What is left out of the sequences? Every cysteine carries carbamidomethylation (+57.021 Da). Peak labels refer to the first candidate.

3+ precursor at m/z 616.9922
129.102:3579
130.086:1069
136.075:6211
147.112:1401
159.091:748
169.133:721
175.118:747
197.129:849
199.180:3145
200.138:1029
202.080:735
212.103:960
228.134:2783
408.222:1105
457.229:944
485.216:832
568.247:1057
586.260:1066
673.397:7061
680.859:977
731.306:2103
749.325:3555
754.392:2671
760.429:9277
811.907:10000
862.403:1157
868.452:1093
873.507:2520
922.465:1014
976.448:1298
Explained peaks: {"147.11": "y1 +K", "673.40": "y5", "760.43": "y6 +S", "873.51": "y7 +L", "485.22": "b4", "586.26": "b5 +T", "749.33": "b6 +Y", "862.40": "b7 +L", "976.45": "b8 +N", "129.10": "y1-H2O", "130.09": "y1-NH3", "568.25": "b5-H2O", "731.31": "b6-H2O", "200.14": "internal NL-CO", "212.10": "internal PN", "228.13": "internal NL", "136.08": "imm Y"}
Sequence: CPNLTYLNLSGNK(gg)IK - near certain, 99%
Modifications: a diglycine remnant of ubiquitin on K13 | Error: -0.9 ppm | Matched intensity: 65% | Bonds covered: 8 of 14 | Observed mass: 1847.955 Da | Order not shown by the fragments: C1-L4, G11-I14

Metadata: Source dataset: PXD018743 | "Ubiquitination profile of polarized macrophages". The sample was sourced from Mus musculus. Sample conditions: material: macrophages; treatment: interleukin-4; extract: K-ε-GG ubiquitin remnant peptide enrichment. For digestion, trypsin was used. MS/MS on Q Exactive, fragmentation by HCD.